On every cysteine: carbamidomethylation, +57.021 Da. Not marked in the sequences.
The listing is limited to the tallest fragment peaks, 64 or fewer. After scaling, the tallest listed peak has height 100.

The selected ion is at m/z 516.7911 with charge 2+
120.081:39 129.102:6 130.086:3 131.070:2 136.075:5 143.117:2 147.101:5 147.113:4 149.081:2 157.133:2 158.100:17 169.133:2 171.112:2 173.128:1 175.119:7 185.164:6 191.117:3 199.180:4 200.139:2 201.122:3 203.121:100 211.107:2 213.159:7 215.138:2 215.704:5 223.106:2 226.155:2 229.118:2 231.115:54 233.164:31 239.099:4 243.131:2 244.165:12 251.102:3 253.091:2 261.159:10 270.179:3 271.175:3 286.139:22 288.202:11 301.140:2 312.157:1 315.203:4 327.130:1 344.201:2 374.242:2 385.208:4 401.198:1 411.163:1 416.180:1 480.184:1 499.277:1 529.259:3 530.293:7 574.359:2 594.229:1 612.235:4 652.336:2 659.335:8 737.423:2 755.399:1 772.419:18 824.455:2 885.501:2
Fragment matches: 147.113 = y1+ +K, 244.165 = y2+ +P, 315.203 = y3+ +A, 530.293 = y5+ +SQ, 659.335 = y6+ +E, 772.419 = y7+ +L, 885.501 = y8+ +L, 261.159 = b2+ +FL, 374.242 = b3+ +L, 129.102 = y1-H2O+, 130.086 = y1-NH3+, 226.155 = y2-H2O+, 755.399 = y7-NH3+, 233.164 = a2+, 120.081 = imm. F
Best hit: FLLESQAPK, 0.99
PTMs: none; Theoretical neutral mass: 1031.5651 Da; Error: +2.4 ppm; Bond coverage: 7 of 8; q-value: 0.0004; Measured neutral mass: 1031.568 Da; Specificity: one end was not made by the enzyme

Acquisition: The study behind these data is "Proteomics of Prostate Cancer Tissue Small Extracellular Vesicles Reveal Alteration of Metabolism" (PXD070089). The sample under study is from Mus musculus. Sample conditions: material: prostate tissue small extracellular vesicles; extract: ultracentrifugation with iodixanol density cushion. Protein cleavage by trypsin. Spectra were recorded on Q Exactive HF using HCD fragmentation.